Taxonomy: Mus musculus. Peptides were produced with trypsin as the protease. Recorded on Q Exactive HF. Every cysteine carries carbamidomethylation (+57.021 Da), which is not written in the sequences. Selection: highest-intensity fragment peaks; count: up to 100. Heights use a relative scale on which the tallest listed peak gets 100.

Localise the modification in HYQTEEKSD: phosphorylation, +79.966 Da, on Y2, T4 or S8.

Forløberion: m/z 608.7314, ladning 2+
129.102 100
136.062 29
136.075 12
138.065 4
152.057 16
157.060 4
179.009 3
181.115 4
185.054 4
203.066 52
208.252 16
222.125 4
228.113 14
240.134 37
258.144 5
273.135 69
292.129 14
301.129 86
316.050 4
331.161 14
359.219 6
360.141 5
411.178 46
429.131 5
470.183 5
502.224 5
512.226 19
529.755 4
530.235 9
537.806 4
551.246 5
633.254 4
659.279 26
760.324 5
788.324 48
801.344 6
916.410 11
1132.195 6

The modification is assigned to S8: HYQTEEKS(ph)D. The ions b5 at 659.279, b6 at 788.324 and b7 at 916.410 fit S8 and not T4. S8 accounts for b2 at 301.129, b5 at 659.279 and b6 at 788.324, which Y2 cannot do.

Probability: 0.99
Assignments: 301.129 is b2, 273.135 is a2, 203.066 is y2-H3PO4, 788.324 is b6, 411.178 is b3-H2O, 240.134 is internal-EK-H2O, 659.279 is b5, 512.226 is b4-H2O, 331.161 is y3-H3PO4, 292.129 is internal-YQ, 136.075 is imm(Y), 916.410 is b7, 530.235 is b4, 360.141 is internal-TEE, 760.324 is a6, 429.131 is y3, 258.144 is internal-EK